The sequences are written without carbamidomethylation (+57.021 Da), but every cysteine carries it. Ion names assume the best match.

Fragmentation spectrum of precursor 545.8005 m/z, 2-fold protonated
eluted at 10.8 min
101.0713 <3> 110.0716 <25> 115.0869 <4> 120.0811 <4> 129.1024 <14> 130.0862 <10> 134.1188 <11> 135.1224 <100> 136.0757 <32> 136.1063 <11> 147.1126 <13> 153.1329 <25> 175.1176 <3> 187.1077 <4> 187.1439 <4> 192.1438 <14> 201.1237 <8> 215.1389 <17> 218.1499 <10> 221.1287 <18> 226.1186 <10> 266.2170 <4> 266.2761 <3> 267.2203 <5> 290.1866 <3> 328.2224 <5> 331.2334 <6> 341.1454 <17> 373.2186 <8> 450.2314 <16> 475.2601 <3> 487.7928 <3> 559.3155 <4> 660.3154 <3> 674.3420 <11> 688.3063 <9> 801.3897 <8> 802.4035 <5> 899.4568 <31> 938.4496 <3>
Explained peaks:
101.0713: imm Q
135.1224: y1-H2O
136.0757: imm Y
136.1063: y1-NH3
153.1329: y1
175.1176: b2-NH3
192.1438: b2
341.1454: internal PQD
373.2186: y3
450.2314: y8²⁺
475.2601: internal K[+6.0201]PQD
559.3155: y5
674.3420: y6
802.4035: y7
899.4568: y8
Candidate: GK[+6.0201]PQDSVGYK[+6.0201] - high
Elemental formula: C35[13C]12H75N13O16 | Theoretical neutral mass: 1089.5857 Da | Mass error: +0.7 ppm | Intensity explained: 58% | Cleavages seen: 6 of 9 | Precursor neutral mass: 1089.586 Da | Order not fixed by the main ion series: G1-K2, S6-V7, G8-Y9

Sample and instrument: The sample originates from Mus musculus. Experimental condition: treatment: germ-free. Cleavage enzyme: trypsin. Peptide fragmentation: HCD.